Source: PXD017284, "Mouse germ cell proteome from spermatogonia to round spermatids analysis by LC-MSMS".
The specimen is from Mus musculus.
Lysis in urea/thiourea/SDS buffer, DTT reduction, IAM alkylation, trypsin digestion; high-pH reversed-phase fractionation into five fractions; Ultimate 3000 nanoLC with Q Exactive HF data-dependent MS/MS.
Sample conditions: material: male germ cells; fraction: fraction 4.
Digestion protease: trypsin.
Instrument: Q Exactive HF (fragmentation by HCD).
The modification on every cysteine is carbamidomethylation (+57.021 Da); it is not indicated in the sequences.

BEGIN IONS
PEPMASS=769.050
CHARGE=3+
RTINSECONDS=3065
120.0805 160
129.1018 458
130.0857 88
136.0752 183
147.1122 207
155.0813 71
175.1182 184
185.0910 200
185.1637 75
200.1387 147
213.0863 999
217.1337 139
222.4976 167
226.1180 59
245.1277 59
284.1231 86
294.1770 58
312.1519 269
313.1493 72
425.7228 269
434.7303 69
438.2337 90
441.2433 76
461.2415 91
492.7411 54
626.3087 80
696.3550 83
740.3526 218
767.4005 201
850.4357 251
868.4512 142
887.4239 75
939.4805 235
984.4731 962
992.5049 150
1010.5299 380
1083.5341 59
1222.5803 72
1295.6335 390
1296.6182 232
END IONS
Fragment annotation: 120.0805 [imm F], 129.1018 [y1-H2O], 130.0857 [y1-NH3], 147.1122 [y1], 185.0910 [PS internal], 213.0863 [PD internal], 217.1337 [PF-CO internal], 245.1277 [PF internal], 284.1231 [APD internal], 294.1770 [y2], 312.1519 [PDV internal], 313.1493 [PNT internal], 425.7228 [b9-H2O++], 434.7303 [b9++], 438.2337 [y4], 441.2433 [b4], 461.2415 [b10-H2O++], 492.7411 [y9++], 626.3087 [y6], 696.3550 [b7], 740.3526 [y7], 767.4005 [b8], 850.4357 [b9-H2O], 868.4512 [b9], 887.4239 [y8], 939.4805 [b10], 984.4731 [y9], 992.5049 [b11-H2O], 1010.5299 [b11], 1083.5341 [y10], 1222.5803 [b13], 1295.6335 [y12]
Putative peptide: KPNTPSAATAAPDVPFNSTGSFK (high)
Chemical formula: C102H157N27O34
Monoisotopic mass: 2304.1386 Da
Explained intensity: 86%
Bonds covered: 14 of 22
Taxon: Mus musculus
Stretches of unproven order: K1-T4, P5-A7, P12-D13, S18-T19, G20-S21